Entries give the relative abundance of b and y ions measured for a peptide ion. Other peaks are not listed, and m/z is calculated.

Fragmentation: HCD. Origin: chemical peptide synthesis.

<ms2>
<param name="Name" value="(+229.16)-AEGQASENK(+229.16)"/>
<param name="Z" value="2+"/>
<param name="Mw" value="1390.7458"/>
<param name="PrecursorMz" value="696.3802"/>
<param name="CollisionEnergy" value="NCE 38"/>
<ms2>
<peak mz="301.2073" intensity="74" ann="b1"/>
<peak mz="376.2757" intensity="59" ann="y1"/>
<peak mz="430.2499" intensity="100" ann="b2"/>
<peak mz="487.2714" intensity="20" ann="b3"/>
<peak mz="490.3187" intensity="60" ann="y2"/>
<peak mz="615.3300" intensity="70" ann="b4"/>
<peak mz="686.3671" intensity="65" ann="b5"/>
<peak mz="706.3933" intensity="70" ann="y4"/>
<peak mz="777.4304" intensity="73" ann="y5"/>
<peak mz="902.4417" intensity="43" ann="b7"/>
<peak mz="962.5104" intensity="72" ann="y7"/>
<peak mz="1016.4846" intensity="20" ann="b8"/>
<peak mz="1091.5530" intensity="38" ann="y8"/>
</ms2>
</ms2>

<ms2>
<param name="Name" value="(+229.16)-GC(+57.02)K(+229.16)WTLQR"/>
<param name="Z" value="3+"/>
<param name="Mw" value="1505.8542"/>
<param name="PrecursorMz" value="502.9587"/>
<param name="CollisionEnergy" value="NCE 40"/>
<ms2>
<peak mz="175.1190" intensity="100" ann="y1"/>
<peak mz="287.1917" intensity="9" ann="b1"/>
<peak mz="303.1775" intensity="10" ann="y2"/>
<peak mz="402.7437" intensity="40" ann="b3 2+"/>
<peak mz="416.2616" intensity="10" ann="y3"/>
<peak mz="447.2223" intensity="6" ann="b2"/>
<peak mz="495.7834" intensity="35" ann="b4 2+"/>
<peak mz="517.3093" intensity="15" ann="y4"/>
<peak mz="530.8269" intensity="5" ann="y6 2+"/>
<peak mz="546.3073" intensity="67" ann="b5 2+"/>
<peak mz="602.8493" intensity="18" ann="b6 2+"/>
<peak mz="610.8422" intensity="6" ann="y7 2+"/>
<peak mz="666.8785" intensity="23" ann="b7 2+"/>
<peak mz="703.3886" intensity="16" ann="y5"/>
<peak mz="1091.6072" intensity="2" ann="b5"/>
</ms2>
</ms2>

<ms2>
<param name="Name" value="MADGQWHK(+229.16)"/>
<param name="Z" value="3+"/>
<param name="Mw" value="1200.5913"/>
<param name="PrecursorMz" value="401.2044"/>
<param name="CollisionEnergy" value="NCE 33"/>
<ms2>
<peak mz="203.0849" intensity="7" ann="b2"/>
<peak mz="257.1710" intensity="41" ann="y2 2+"/>
<peak mz="350.2106" intensity="28" ann="y3 2+"/>
<peak mz="376.2757" intensity="87" ann="y1"/>
<peak mz="414.2399" intensity="3" ann="y4 2+"/>
<peak mz="442.7506" intensity="36" ann="y5 2+"/>
<peak mz="500.2641" intensity="33" ann="y6 2+"/>
<peak mz="513.3347" intensity="100" ann="y2"/>
<peak mz="535.7827" intensity="43" ann="y7 2+"/>
<peak mz="699.4139" intensity="23" ann="y3"/>
</ms2>
</ms2>

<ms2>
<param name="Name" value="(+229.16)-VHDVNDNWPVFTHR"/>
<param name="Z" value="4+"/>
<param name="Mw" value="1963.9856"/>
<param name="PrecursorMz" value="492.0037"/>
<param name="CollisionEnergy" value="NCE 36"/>
<ms2>
<peak mz="175.1190" intensity="37" ann="y1"/>
<peak mz="233.6524" intensity="22" ann="b2 2+"/>
<peak mz="280.6506" intensity="2" ann="y4 2+"/>
<peak mz="291.1659" intensity="61" ann="b3 2+"/>
<peak mz="312.1779" intensity="11" ann="y2"/>
<peak mz="329.2386" intensity="19" ann="b1"/>
<peak mz="340.7001" intensity="19" ann="b4 2+"/>
<peak mz="378.7112" intensity="7" ann="y6 2+"/>
<peak mz="397.7216" intensity="30" ann="b5 2+"/>
<peak mz="413.2256" intensity="28" ann="y3"/>
<peak mz="455.2350" intensity="92" ann="b6 2+"/>
<peak mz="466.2975" intensity="21" ann="b2"/>
<peak mz="512.2565" intensity="77" ann="b7 2+"/>
<peak mz="560.2939" intensity="100" ann="y4"/>
<peak mz="581.3245" intensity="43" ann="b3"/>
<peak mz="605.2961" intensity="16" ann="b8 2+"/>
<peak mz="659.3624" intensity="49" ann="y5"/>
<peak mz="680.3929" intensity="19" ann="b4"/>
<peak mz="756.4152" intensity="66" ann="y6"/>
<peak mz="794.4358" intensity="5" ann="b5"/>
<peak mz="909.4628" intensity="13" ann="b6"/>
<peak mz="1023.5057" intensity="21" ann="b7"/>
</ms2>
</ms2>

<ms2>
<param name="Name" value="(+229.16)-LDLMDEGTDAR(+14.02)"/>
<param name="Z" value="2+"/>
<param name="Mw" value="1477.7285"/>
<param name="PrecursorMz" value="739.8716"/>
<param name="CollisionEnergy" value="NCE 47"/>
<ms2>
<peak mz="189.1346" intensity="41" ann="y1"/>
<peak mz="260.1717" intensity="100" ann="y2"/>
<peak mz="343.2543" intensity="12" ann="b1"/>
<peak mz="375.1987" intensity="2" ann="y3"/>
<peak mz="458.2812" intensity="53" ann="b2"/>
<peak mz="533.2678" intensity="5" ann="y5"/>
<peak mz="571.3653" intensity="14" ann="b3"/>
<peak mz="662.3104" intensity="6" ann="y6"/>
<peak mz="702.4058" intensity="4" ann="b4"/>
<peak mz="817.4327" intensity="11" ann="b5"/>
<peak mz="946.4753" intensity="2" ann="b6"/>
<peak mz="1003.4968" intensity="2" ann="b7"/>
<peak mz="1021.4619" intensity="2" ann="y9"/>
</ms2>
</ms2>